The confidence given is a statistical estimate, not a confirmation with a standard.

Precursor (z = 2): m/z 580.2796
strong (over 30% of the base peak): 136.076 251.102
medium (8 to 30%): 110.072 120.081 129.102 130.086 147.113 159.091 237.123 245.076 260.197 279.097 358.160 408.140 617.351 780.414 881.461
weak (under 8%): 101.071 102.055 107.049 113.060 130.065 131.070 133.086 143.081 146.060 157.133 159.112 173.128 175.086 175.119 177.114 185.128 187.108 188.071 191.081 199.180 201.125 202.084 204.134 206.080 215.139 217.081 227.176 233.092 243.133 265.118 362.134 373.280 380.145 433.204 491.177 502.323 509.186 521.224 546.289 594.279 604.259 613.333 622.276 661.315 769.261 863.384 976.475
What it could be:
#1 DYTYDELLK, 99%
Mods: none; Elemental formula: C53H78N10O19; Calculated monoisotopic mass: 1158.5445 Da; Mass error: +0.2 ppm; Share of listed intensity explained: 67%; Bonds covered: 7 of 8; Organism: Drosophila melanogaster; Observed mass: 1158.545 Da; Order not fixed by the main ion series: D1-Y2
Interpreted peaks: 102.055 immonium E | 129.102 y1-H2O | 130.086 y1-NH3 | 136.076 immonium Y | 147.113 y1 | 199.180 int. LL-CO | 215.139 int. EL-CO | 217.081 int. DE-CO | 227.176 int. LL | 237.123 int. YT-CO | 243.133 int. EL | 245.076 int. DE | 251.102 a2 | 260.197 y2 | 265.118 int. YT | 279.097 b2 | 358.160 int. DEL | 362.134 b3-H2O | 373.280 y3 | 380.145 b3 | 408.140 int. YDE | 502.323 y4 | 509.186 int. TYDE | 521.224 int. YDEL | 617.351 y5 | 769.261 b6-H2O | 780.414 y6 | 881.461 y7

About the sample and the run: This one is from Drosophila melanogaster. Peptides were produced with trypsin as the protease. The instrument was Q Exactive, and the fragmentation method was HCD.